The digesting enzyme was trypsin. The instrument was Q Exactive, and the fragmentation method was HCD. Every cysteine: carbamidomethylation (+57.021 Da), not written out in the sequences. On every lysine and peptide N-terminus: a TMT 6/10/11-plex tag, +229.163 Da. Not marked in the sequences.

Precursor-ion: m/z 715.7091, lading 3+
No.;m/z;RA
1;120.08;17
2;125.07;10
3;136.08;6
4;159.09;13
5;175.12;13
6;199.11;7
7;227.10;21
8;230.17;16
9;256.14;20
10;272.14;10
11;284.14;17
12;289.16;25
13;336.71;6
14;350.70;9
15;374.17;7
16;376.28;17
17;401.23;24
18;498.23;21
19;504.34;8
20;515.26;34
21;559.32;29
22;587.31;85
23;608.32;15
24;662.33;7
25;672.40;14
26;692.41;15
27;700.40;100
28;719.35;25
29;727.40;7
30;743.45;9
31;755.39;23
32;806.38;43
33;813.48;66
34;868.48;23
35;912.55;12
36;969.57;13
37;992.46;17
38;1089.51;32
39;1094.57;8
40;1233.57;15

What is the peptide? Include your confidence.
GNWLLVGSPWSGFPENR (very strong)

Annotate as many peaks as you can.
700.40 = b4; 587.31 = b3; 813.48 = b5; 806.38 = y7; 515.26 = y4; 1089.51 = y9; 559.32 = a3; 719.35 = y6; 289.16 = y2; 401.23 = b2; 227.10 = int. PE; 498.23 = y4-NH3; 256.14 = int. PW-CO; 992.46 = y8; 284.14 = int. PW; 120.08 = imm. F; 230.17 = intact tag; 1233.57 = y11; 672.40 = a4; 159.09 = imm. W; 175.12 = y1; 969.57 = b7; 912.55 = b6; 272.14 = y2-NH3; 199.11 = int. PE-CO; 374.17 = int. FPE; 662.33 = y5

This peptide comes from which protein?
Integrin alpha-2 (ITGA2, P17301), residues 60 to 76.

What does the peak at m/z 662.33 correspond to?
The signal at m/z 662.33 is annotated y5: the last 5 residues (FPENR), charge 1+.

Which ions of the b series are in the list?
b2, b3, b4, b5, b6 and b7.

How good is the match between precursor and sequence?
Against the calculated m/z of 715.7075, the error is +2.3 ppm.